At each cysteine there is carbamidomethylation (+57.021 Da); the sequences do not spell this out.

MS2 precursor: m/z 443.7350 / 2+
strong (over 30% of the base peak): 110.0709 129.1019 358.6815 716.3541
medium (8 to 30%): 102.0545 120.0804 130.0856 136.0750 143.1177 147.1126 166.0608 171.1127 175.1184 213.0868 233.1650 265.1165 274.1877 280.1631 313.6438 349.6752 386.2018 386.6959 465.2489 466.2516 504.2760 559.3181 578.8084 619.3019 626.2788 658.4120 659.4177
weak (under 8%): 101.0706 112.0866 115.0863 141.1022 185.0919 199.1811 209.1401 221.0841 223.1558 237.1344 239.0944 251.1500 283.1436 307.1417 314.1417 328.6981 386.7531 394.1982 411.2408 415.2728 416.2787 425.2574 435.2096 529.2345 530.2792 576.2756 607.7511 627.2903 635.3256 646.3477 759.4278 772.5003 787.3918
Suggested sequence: VAPDTEVR (confidence 99%)
Monoisotopic mass: 885.4556 Da | Cleavages seen: 6 of 7 | Residues the ladder does not order: T5-E6
Fragment assignments: imm E at 102.0545, imm R-NH3 at 112.0866, a2 at 143.1177, b2 at 171.1127, y1 at 175.1184, y2 at 274.1877, y6-H2O 2+ at 349.6752, y6 2+ at 358.6815, y3-NH3 at 386.2018, y7 2+ at 394.1982, y4 at 504.2760, y5 at 619.3019, y6 at 716.3541, y7 at 787.3918

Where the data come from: The sample was obtained from Cricetulus griseus. Recorded for this sample: strain: CHO-K1 (monoclonal antibody producing); material: cells; medium: SFM-II; treatment: temperature shift to 31 °C. Proteolysis: trypsin. Fragmentation: HCD; instrument: Orbitrap Eclipse.